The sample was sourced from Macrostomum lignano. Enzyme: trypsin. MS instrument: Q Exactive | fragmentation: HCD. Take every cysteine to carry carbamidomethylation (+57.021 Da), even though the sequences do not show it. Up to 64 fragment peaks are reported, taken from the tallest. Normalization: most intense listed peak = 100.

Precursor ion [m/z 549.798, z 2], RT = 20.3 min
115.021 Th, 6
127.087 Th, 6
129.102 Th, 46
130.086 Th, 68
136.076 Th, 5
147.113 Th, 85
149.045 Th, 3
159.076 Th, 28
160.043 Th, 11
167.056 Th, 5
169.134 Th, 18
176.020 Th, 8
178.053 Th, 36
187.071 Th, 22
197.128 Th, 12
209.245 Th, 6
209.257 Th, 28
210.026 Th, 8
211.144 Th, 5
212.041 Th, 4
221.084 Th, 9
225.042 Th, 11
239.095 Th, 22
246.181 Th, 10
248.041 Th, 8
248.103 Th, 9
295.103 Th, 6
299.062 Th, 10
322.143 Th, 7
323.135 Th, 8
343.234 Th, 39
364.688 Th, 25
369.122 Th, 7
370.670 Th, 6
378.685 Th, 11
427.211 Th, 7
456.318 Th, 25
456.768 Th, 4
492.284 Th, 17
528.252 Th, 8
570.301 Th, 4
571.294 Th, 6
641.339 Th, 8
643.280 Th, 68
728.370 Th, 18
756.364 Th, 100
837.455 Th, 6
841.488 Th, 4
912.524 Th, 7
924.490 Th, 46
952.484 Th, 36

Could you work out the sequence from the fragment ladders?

Neutral precursor mass: 1097.581 Da, from m/z 549.798 at charge 2+.

With water plus a proton (19.018) as the starting point, the y ladder from the C-terminus reads:
y1 147.113: +128.095 = K
y2 246.181: +99.068 = V
y3 343.234: +97.053 = P
y4 456.318: +113.084 = L/I
y(n) 841.488: +385.170 = a stretch of undetermined residues
y(n) 912.524: +71.036 = A
Mass difference, last y ion to MH+: 186.06 = a gap that fits W, or A + D, or E + G (order open)

The b-ion series, read from the N-terminus, with a start of 1.007 (one proton):
b(n) 187.071: +186.064 = a gap that fits W, or A + D, or E + G (order open)
b(n) 528.252: +341.181 = a stretch of undetermined residues
b(n) 643.280: +115.028 = D
b(n) 756.364: +113.084 = L/I
b(n) 952.484: +196.120 = a gap that fits P + V (order open)
Mass difference, last b ion to MH+ minus H2O: 128.09 = K

b 528.252 plus y 841.488 differs from the neutral mass plus two protons by 270.14 = a gap that fits N + R (order open)

These steps get as far as {186.064}A{270.14}DLPVK, leaving the gaps open. Leu and Ile weigh the same, so both are written L.

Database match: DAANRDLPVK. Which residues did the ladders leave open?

186.064 Da is DA, whose residues add up to 186.064.
270.14 Da is NR, whose residues add up to 270.144.
Peptide mass: 1097.583 Da (calculated).

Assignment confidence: 99%
Fragment matches: 129.102 y1-H2O, 130.086 y1-NH3, 147.113 y1, 159.076 a2, 169.134 int(PV-CO), 187.071 b2, 197.128 int(PV), 211.144 int(LP), 246.181 y2, 322.143 b6 2+, 343.234 y3, 378.685 b7 2+, 427.211 b8 2+, 456.318 y4, 456.768 y8 2+, 492.284 y9 2+, 528.252 b5, 643.280 b6, 728.370 a7, 756.364 b7, 841.488 y7, 912.524 y8, 924.490 a9, 952.484 b9